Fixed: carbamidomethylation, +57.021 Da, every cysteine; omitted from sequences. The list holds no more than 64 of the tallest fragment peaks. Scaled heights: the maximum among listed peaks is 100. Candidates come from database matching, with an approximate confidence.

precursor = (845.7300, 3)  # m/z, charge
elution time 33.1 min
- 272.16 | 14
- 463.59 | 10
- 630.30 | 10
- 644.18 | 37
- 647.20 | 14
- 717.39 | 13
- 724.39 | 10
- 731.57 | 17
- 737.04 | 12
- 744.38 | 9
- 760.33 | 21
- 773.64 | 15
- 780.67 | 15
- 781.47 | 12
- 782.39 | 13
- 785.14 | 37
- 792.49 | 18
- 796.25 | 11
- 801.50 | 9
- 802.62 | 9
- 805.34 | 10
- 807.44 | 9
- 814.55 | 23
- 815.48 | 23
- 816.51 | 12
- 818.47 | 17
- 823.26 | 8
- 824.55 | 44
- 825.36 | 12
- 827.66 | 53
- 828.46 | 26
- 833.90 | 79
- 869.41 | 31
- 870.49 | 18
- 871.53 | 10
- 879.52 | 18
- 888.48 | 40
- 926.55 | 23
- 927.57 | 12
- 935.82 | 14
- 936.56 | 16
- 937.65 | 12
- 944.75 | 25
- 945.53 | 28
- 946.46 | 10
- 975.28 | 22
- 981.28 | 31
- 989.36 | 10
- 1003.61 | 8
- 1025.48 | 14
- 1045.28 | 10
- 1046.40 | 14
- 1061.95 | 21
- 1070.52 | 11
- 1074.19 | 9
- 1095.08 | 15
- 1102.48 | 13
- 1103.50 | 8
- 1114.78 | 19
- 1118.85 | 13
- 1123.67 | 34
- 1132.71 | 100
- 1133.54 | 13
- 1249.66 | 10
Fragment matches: 1132.71 is b23^2; 833.90 is b17^2; 824.55 is y16^2; 888.48 is b9 or y17^2; 644.18 is y6; 1123.67 is b23-18^2; 869.41 is y8; 926.55 is y9; 975.28 is b20^2; 760.33 is b8; 870.49 is y8+i; 647.20 is b7; 1025.48 is b21^2; 272.16 is y2; 1102.48 is b11; 717.39 is y14^2; 927.57 is y9+i; 1070.52 is y11; 1249.66 is b12; 630.30 is b7-17; 989.36 is b10; 805.34 is b16^2; 1074.19 is b22-18^2
Candidate sequences: {"GSNAM[Oxidation]GLLQTLM[Oxidation]TDGSGPQGTDVPR": "99%"}
Precursor error: -2.3 ppm; Intensity explained: 47%; Backbone bonds with an ion: 13 of 24; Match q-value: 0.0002; Organism: Mycobacterium tuberculosis; Measured neutral mass: 2534.168 Da

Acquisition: The sample material stems from Mycobacterium tuberculosis variant bovis BCG. Experimental condition: strain: BCG; material: membrane vesicles; extract: SDS-PAGE in-gel tryptic digest. Proteins were digested with trypsin. Acquisition instrument: LTQ Orbitrap Velos Pro. Fragment m/z values are accurate only to about 0.5.